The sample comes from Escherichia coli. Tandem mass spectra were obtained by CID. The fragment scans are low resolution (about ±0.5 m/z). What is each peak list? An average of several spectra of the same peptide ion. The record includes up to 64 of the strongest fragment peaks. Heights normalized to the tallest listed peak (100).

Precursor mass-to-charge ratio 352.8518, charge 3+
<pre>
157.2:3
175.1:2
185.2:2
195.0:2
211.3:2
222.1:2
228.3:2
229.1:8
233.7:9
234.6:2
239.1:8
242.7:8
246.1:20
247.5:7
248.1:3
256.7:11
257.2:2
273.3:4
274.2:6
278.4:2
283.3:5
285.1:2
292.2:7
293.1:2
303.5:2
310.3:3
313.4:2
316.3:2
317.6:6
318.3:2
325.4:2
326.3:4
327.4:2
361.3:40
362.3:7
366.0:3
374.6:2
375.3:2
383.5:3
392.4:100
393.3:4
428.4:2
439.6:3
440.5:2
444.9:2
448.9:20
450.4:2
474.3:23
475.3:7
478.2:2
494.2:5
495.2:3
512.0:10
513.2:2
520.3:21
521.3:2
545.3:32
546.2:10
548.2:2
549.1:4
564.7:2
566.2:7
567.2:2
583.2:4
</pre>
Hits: {"C(cam)LTHALWR": 0.99}
Mods: carbamidomethylation on C1 | Chemical formula: C47H73N15O11S | Calculated monoisotopic mass: 1055.5335 Da | Share of listed intensity explained: 63% | Source protein: HTH-type transcriptional regulator IscR (iscR, P0AGK8) | Position in protein: 104-111 | Protein's organism: Escherichia coli | Order not shown by the fragments: none
Peak assignments: 175.1 = y1, 246.1 = a2, 256.7 = b4++, 274.2 = b2, 361.3 = y2, 362.3 = y2 iso1, 375.3 = b3, 392.4 = y6++, 448.9 = y7++, 474.3 = y3, 475.3 = y3 iso1, 512.0 = b4, 545.3 = y4, 546.2 = y4 iso1, 583.2 = b5